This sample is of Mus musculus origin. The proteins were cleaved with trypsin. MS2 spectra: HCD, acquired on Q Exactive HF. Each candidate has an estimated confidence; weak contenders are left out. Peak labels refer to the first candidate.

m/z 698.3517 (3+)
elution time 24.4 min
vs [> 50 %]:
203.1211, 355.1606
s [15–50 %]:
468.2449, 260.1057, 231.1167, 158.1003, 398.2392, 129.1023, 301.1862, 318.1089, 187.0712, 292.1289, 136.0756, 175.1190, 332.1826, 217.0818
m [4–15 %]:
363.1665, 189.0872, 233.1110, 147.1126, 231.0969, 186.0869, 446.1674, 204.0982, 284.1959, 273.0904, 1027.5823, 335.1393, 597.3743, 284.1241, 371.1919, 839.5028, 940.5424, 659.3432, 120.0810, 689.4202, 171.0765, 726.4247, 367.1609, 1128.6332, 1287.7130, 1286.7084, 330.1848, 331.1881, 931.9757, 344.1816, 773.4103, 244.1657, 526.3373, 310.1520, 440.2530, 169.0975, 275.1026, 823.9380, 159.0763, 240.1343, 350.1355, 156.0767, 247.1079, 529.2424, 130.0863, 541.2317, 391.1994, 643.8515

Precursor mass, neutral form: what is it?
Neutral mass: 2092.033 Da; formula: (m/z − 1.00728) × 3.

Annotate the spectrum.
m/z 147.1126: y1+ +K
m/z 244.1657: y2+ +P
m/z 301.1862: y3+ +G
m/z 398.2392: y4+ +P
m/z 526.3373: y5+ +K
m/z 597.3743: y6+ +A
m/z 726.4247: y7+ +E
m/z 839.5028: y8+ +L
m/z 940.5424: y9+ +T
m/z 1027.5823: y10+ +S
m/z 1128.6332: y11+ +T
m/z 1286.7084: y13+ +GT
m/z 643.8515: y13++
m/z 773.4103: y16++ +STA
m/z 823.9380: y17++ +T
m/z 931.9757: y19++ +SE
m/z 231.1167: b2+ +MV
m/z 129.1023: y1-H2O+
m/z 130.0863: y1-NH3+
m/z 203.1211: a2+
m/z 344.1816: int TLE
m/z 1287.7130: y13+ isotope

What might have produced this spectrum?
* MVSETSTAGTTSTLEAKPGPK (high)

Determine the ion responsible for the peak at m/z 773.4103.
m/z 773.4103, ion y16++, the last 16 residues (STAGTTSTLEAKPGPK), charge 2+.

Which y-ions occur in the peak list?
y1, y2, y3, y4, y5, y6, y7, y8, y9, y10, y11, y13, y16, y17 and y19.